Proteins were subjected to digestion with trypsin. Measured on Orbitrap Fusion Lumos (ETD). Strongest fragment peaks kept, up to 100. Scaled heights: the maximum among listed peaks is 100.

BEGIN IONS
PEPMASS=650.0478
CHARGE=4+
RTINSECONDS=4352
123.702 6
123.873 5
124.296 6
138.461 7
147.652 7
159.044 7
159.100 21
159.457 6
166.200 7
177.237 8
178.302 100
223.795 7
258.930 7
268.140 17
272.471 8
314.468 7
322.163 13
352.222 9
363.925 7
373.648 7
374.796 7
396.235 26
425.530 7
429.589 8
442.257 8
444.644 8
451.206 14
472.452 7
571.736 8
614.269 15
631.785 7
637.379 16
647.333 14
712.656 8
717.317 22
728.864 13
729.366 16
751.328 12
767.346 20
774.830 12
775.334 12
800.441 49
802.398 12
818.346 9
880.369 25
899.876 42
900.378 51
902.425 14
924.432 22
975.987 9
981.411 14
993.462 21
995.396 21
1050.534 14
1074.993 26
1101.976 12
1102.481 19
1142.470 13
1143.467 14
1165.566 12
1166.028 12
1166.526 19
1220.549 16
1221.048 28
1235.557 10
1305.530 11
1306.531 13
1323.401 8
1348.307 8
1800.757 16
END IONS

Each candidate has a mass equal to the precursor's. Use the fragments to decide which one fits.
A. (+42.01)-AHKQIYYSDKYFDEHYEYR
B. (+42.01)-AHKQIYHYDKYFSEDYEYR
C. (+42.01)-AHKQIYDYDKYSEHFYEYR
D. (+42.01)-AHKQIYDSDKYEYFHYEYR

Selected: A, (+42.01)-AHKQIYYSDKYFDEHYEYR.

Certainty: 99%
Peaks accounted for: z1 = 159.10 | c2 = 268.14 | z2 = 322.16 | c3 = 396.24 | z3 = 451.21 | z8^2 = 571.74 | z4 = 614.27 | c5 = 637.38 | c10^2 = 647.33 | z10^2 = 717.32 | c11^2 = 728.86 | c11^2 iso1 = 729.37 | z5 = 751.33 | y5 = 767.35 | z11^2 = 774.83 | z11^2 iso1 = 775.33 | c6 = 800.44 | c12^2 = 802.40 | z12^2 = 818.35 | z6 = 880.37 | z13^2 = 899.88 | z13^2 iso1 = 900.38 | c14^2 = 924.43 | z14^2 = 981.41 | z7 = 995.40 | c8 = 1050.53 | z16^2 = 1101.98 | z16^2 iso1 = 1102.48 | z8 = 1142.47 | z8+1 = 1143.47 | c9 = 1165.57 | z17^2 = 1166.03 | z17^2 iso1 = 1166.53 | c18^2 = 1220.55 | c18^2 iso1 = 1221.05 | z9 = 1305.53 | z9+1 = 1306.53